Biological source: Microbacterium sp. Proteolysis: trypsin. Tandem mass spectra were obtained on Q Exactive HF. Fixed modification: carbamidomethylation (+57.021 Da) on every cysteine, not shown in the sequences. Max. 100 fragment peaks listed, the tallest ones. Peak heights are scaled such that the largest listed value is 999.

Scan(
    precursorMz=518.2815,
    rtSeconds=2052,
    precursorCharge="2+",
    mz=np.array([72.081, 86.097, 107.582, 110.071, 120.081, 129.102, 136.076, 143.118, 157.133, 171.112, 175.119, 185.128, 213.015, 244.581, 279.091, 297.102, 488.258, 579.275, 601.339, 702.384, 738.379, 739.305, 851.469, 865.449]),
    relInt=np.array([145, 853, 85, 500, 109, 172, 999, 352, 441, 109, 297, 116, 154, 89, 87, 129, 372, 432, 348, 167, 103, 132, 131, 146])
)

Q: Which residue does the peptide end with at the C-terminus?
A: It is arginine (R).

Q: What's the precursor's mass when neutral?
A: 1034.548 Da. Working: subtract the proton mass 1.00728 from the m/z, then multiply by 2.

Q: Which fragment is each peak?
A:
86.10 immonium L/I
136.08 immonium Y
143.12 a2
157.13 internal-LA-CO
171.11 b2
175.12 y1
185.13 internal-LA
488.26 y4
601.34 y5
702.38 y6
865.45 y7

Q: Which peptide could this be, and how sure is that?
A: GLYTLANQR [99%]

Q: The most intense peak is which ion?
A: m/z 136.076 is labelled immonium Y, which refers to the immonium ion of tyrosine.

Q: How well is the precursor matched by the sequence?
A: theoretical_mz=518.2827; error=-2.4 ppm.